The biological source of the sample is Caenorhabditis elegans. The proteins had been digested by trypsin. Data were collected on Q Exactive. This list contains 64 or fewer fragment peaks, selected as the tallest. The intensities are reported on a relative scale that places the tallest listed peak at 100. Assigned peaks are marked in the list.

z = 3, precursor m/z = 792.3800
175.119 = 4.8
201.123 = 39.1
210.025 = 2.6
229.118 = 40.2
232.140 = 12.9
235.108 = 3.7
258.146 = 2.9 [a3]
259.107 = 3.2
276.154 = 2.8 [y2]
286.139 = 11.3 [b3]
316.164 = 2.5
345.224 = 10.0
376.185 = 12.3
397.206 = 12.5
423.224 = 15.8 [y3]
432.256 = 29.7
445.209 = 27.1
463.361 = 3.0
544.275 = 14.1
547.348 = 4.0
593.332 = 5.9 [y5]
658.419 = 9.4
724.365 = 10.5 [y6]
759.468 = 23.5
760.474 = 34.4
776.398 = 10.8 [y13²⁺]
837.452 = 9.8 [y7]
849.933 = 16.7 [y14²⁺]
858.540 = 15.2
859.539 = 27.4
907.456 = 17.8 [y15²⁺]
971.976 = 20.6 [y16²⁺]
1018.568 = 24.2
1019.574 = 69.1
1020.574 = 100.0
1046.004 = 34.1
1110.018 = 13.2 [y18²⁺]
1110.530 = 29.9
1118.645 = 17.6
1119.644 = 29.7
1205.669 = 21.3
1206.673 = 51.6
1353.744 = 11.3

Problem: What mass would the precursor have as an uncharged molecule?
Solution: 2374.118 Da, i.e. (m/z − 1.00728) × 3.

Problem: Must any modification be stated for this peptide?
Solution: Yes, it is modified: carbamidomethylation on C8.

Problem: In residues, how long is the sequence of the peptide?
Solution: It contains 20 residues.

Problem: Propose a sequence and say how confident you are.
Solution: GVEFEDFC(cam)LGRDLLMGIFEK
Confidence: strong
Competing matches: nothing close

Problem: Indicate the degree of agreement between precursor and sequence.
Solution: Calculated m/z 792.3852 implies an error of -6.5 ppm.

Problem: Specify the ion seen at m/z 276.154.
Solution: m/z 276.154 is labelled y2, which refers to the last 2 residues (EK), charge 1+.

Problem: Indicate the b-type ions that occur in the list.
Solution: b3.